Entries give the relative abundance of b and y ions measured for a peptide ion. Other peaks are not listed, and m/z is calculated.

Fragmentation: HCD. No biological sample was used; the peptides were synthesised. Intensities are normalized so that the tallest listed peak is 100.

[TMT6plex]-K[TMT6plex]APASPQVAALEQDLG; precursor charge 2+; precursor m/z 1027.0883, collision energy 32
add_peak(1621.968, 1) (b12);
add_peak(1492.925, 2) (b11);
add_peak(1379.841, 5) (b10);
add_peak(1308.804, 7) (b9);
add_peak(1237.767, 7) (b8);
add_peak(1138.698, 7) (b7);
add_peak(989.572, 2) (b15++);
add_peak(933.030, 20) (b14++);
add_peak(913.587, 18) (b5);
add_peak(875.517, 4) (b13++);
add_peak(826.555, 8) (b4);
add_peak(811.488, 17) (b12++);
add_peak(746.966, 20) (b11++);
add_peak(690.424, 100) (b10++);
add_peak(658.465, 20) (b2);
add_peak(654.906, 99) (b9++);
add_peak(619.387, 61) (b8++);
add_peak(587.428, 17) (b1);
add_peak(432.209, 4) (y4);
add_peak(189.123, 2) (y2)

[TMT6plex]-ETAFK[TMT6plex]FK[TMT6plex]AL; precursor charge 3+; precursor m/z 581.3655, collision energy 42
add_peak(1211.792, 3) (y6);
add_peak(1182.692, 2) (b6);
add_peak(1064.723, 4) (y5);
add_peak(1035.624, 3) (b5);
add_peak(770.479, 6) (b7++);
add_peak(707.465, 46) (y4);
add_peak(692.442, 49) (y8++);
add_peak(678.366, 29) (b4);
add_peak(641.918, 21) (y7++);
add_peak(606.399, 18) (y6++);
add_peak(591.850, 18) (b6++);
add_peak(560.397, 39) (y3);
add_peak(532.865, 13) (y5++);
add_peak(531.298, 54) (b3);
add_peak(518.316, 31) (b5++);
add_peak(460.260, 46) (b2);
add_peak(359.213, 100) (b1);
add_peak(203.139, 3) (y2);
add_peak(132.102, 3) (y1)

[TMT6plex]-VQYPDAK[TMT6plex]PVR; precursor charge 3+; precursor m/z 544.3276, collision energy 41
add_peak(1174.678, 7) (y8);
add_peak(1011.615, 26) (y7);
add_peak(914.562, 5) (y6);
add_peak(903.477, 5) (b6);
add_peak(832.440, 35) (b5);
add_peak(799.535, 19) (y5);
add_peak(728.932, 6) (b9++);
add_peak(679.398, 1) (b8++);
add_peak(651.872, 11) (y9++);
add_peak(630.871, 27) (b7++);
add_peak(620.361, 29) (b3);
add_peak(587.843, 7) (y8++);
add_peak(506.311, 14) (y7++);
add_peak(457.785, 1) (y6++);
add_peak(457.297, 62) (b2);
add_peak(400.271, 100) (y5++);
add_peak(371.240, 18) (y3);
add_peak(364.753, 2) (y4++);
add_peak(329.239, 35) (b1);
add_peak(274.187, 1) (y2);
add_peak(175.119, 84) (y1)

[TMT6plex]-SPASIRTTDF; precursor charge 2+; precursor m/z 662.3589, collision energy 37
add_peak(1007.516, 50) (y9);
add_peak(910.463, 6) (y8);
add_peak(839.426, 5) (y7);
add_peak(752.394, 3) (y6);
add_peak(685.408, 19) (b5);
add_peak(639.310, 4) (y5);
add_peak(579.819, 100) (b9++);
add_peak(572.324, 46) (b4);
add_peak(522.306, 7) (b8++);
add_peak(504.261, 1) (y9++);
add_peak(485.292, 15) (b3);
add_peak(471.782, 3) (b7++);
add_peak(421.258, 18) (b6++);
add_peak(382.161, 1) (y3);
add_peak(317.202, 48) (b1);
add_peak(281.113, 8) (y2);
add_peak(166.086, 5) (y1)

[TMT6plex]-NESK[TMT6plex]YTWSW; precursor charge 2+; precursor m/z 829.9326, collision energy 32
add_peak(1315.652, 13) (y8);
add_peak(1186.609, 25) (y7);
add_peak(1181.657, 22) (b6);
add_peak(1099.577, 10) (y6);
add_peak(1080.609, 13) (b5);
add_peak(917.546, 10) (b4);
add_peak(727.888, 100) (b8++);
add_peak(684.372, 88) (b7++);
add_peak(591.332, 76) (b6++);
add_peak(560.288, 14) (b3);
add_peak(540.808, 45) (b5++);
add_peak(473.256, 23) (b2);
add_peak(459.276, 14) (b4++);
add_peak(344.213, 14) (b1);
add_peak(292.129, 13) (y2);
add_peak(205.097, 8) (y1)

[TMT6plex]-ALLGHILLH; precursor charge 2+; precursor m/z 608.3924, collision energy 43
add_peak(947.624, 3) (b7);
add_peak(834.540, 8) (b6);
add_peak(721.456, 42) (b5);
add_peak(584.397, 88) (b4);
add_peak(527.375, 18) (b3);
add_peak(495.329, 1) (y4);
add_peak(474.316, 1) (b7++);
add_peak(458.292, 11) (y8++);
add_peak(417.774, 3) (b6++);
add_peak(414.291, 17) (b2);
add_peak(382.245, 3) (y3);
add_peak(361.232, 36) (b5++);
add_peak(301.207, 10) (b1);
add_peak(269.161, 20) (y2);
add_peak(156.077, 100) (y1)

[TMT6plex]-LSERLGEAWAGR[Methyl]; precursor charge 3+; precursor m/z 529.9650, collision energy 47
add_peak(1158.601, 2) (y10);
add_peak(1085.615, 8) (b8);
add_peak(873.458, 29) (y8);
add_peak(760.374, 61) (y7);
add_peak(703.352, 14) (y6);
add_peak(700.380, 4) (b11++);
add_peak(636.351, 6) (b9++);
add_peak(623.320, 12) (y11++);
add_peak(579.804, 4) (y10++);
add_peak(574.310, 60) (y5);
add_peak(559.329, 43) (b3);
add_peak(543.311, 14) (b8++);
add_peak(515.283, 12) (y9++);
add_peak(507.793, 44) (b7++);
add_peak(503.272, 40) (y4);
add_peak(443.271, 5) (b6++);
add_peak(430.286, 55) (b2);
add_peak(358.219, 17) (b4++);
add_peak(343.254, 47) (b1);
add_peak(317.193, 52) (y3);
add_peak(246.156, 24) (y2);
add_peak(189.135, 100) (y1)

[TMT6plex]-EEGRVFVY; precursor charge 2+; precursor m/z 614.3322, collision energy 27
add_peak(947.515, 8) (b6);
add_peak(869.452, 25) (y7);
add_peak(800.446, 7) (b5);
add_peak(740.409, 45) (y6);
add_peak(523.795, 100) (b7++);
add_peak(488.255, 36) (b2);
add_peak(474.261, 39) (b6++);
add_peak(400.727, 13) (b5++);
add_peak(359.213, 18) (b1);
add_peak(351.193, 32) (b4++);
add_peak(281.150, 19) (y2);
add_peak(182.081, 20) (y1)

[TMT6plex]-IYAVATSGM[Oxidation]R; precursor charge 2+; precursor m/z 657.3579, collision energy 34
add_peak(992.561, 12) (b8);
add_peak(971.461, 16) (y9);
add_peak(935.540, 5) (b7);
add_peak(848.508, 18) (b6);
add_peak(808.398, 8) (y8);
add_peak(747.460, 42) (b5);
add_peak(737.361, 6) (y7);
add_peak(676.423, 47) (b4);
add_peak(638.293, 7) (y6);
add_peak(577.355, 48) (b3);
add_peak(567.255, 3) (y5);
add_peak(506.318, 37) (b2);
add_peak(486.234, 7) (y9++);
add_peak(466.208, 3) (y4);
add_peak(343.254, 100) (b1);
add_peak(175.119, 42) (y1)

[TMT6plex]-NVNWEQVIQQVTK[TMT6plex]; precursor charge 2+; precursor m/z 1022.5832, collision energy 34
add_peak(1700.953, 5) (y12);
add_peak(1668.891, 5) (b12);
add_peak(1601.885, 16) (y11);
add_peak(1567.843, 11) (b11);
add_peak(1487.842, 14) (y10);
add_peak(1468.775, 16) (b10);
add_peak(1340.716, 22) (b9);
add_peak(1301.763, 28) (y9);
add_peak(1212.657, 49) (b8);
add_peak(1172.720, 37) (y8);
add_peak(1099.573, 70) (b7);
add_peak(1044.661, 28) (y7);
add_peak(1000.505, 75) (b6);
add_peak(945.593, 69) (y6);
add_peak(872.446, 59) (b5);
add_peak(832.509, 66) (y5);
add_peak(743.404, 39) (b4);
add_peak(704.450, 47) (y4);
add_peak(576.392, 54) (y3);
add_peak(557.324, 69) (b3);
add_peak(477.323, 100) (y2);
add_peak(443.282, 69) (b2);
add_peak(376.276, 69) (y1);
add_peak(344.213, 75) (b1)

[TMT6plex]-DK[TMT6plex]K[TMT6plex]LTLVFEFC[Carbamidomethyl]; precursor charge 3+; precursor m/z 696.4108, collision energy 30
add_peak(955.092, 26) (b10++);
add_peak(881.558, 100) (b9++);
add_peak(872.018, 2) (y10++);
add_peak(817.036, 32) (b8++);
add_peak(743.502, 50) (b7++);
add_peak(693.968, 27) (b6++);
add_peak(602.228, 4) (y4);
add_peak(586.902, 4) (b4++);
add_peak(530.360, 2) (b3++);
add_peak(455.159, 2) (y3);
add_peak(345.197, 4) (b1);
add_peak(326.117, 54) (y2);
add_peak(179.048, 73) (y1)

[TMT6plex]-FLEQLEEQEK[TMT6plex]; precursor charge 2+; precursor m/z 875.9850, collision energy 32
add_peak(1375.694, 40) (b9);
add_peak(1374.731, 40) (y9);
add_peak(1261.647, 40) (y8);
add_peak(1246.652, 20) (b8);
add_peak(1132.605, 40) (y7);
add_peak(1118.593, 40) (b7);
add_peak(1004.546, 50) (y6);
add_peak(989.551, 50) (b6);
add_peak(891.462, 60) (y5);
add_peak(860.508, 50) (b5);
add_peak(762.419, 50) (y4);
add_peak(747.424, 80) (b4);
add_peak(633.377, 50) (y3);
add_peak(619.365, 90) (b3);
add_peak(505.318, 40) (y2);
add_peak(490.323, 60) (b2);
add_peak(377.239, 100) (b1);
add_peak(376.276, 80) (y1)

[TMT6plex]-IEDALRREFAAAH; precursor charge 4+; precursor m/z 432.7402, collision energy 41
add_peak(751.420, 2) (b11++);
add_peak(715.901, 3) (b10++);
add_peak(680.383, 2) (b9++);
add_peak(658.361, 10) (b4);
add_peak(628.828, 1) (y11++);
add_peak(606.849, 1) (b8++);
add_peak(587.324, 43) (b3);
add_peak(571.315, 1) (y10++);
add_peak(524.961, 1) (b12+++);
add_peak(501.282, 7) (b11+++);
add_peak(477.603, 9) (b10+++);
add_peak(472.297, 18) (b2);
add_peak(464.277, 3) (b6++);
add_peak(453.924, 7) (b9+++);
add_peak(404.901, 9) (b8+++);
add_peak(381.212, 5) (y10+++);
add_peak(369.188, 4) (y4);
add_peak(361.887, 3) (b7+++);
add_peak(343.254, 22) (b1);
add_peak(298.151, 4) (y3);
add_peak(227.114, 10) (y2);
add_peak(156.077, 100) (y1)

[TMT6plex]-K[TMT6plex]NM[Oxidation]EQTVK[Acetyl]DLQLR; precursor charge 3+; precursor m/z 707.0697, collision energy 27
add_peak(1271.695, 5) (y10);
add_peak(1142.653, 10) (y9);
add_peak(1014.594, 15) (y8);
add_peak(973.045, 9) (b12++);
add_peak(916.503, 16) (b11++);
add_peak(913.547, 16) (y7);
add_peak(852.474, 10) (b10++);
add_peak(814.478, 33) (y6);
add_peak(795.932, 96) (b9++);
add_peak(738.418, 20) (b8++);
add_peak(653.365, 37) (b7++);
add_peak(644.373, 18) (y5);
add_peak(603.831, 30) (b6++);
add_peak(587.428, 7) (b1);
add_peak(571.830, 19) (y9++);
add_peak(553.307, 36) (b5++);
add_peak(529.346, 100) (y4);
add_peak(507.801, 3) (y8++);
add_peak(489.278, 30) (b4++);
add_peak(457.277, 14) (y7++);
add_peak(424.757, 7) (b3++);
add_peak(416.262, 7) (y3);
add_peak(351.239, 10) (b2++);
add_peak(294.218, 5) (b1++);
add_peak(288.203, 3) (y2);
add_peak(175.119, 32) (y1)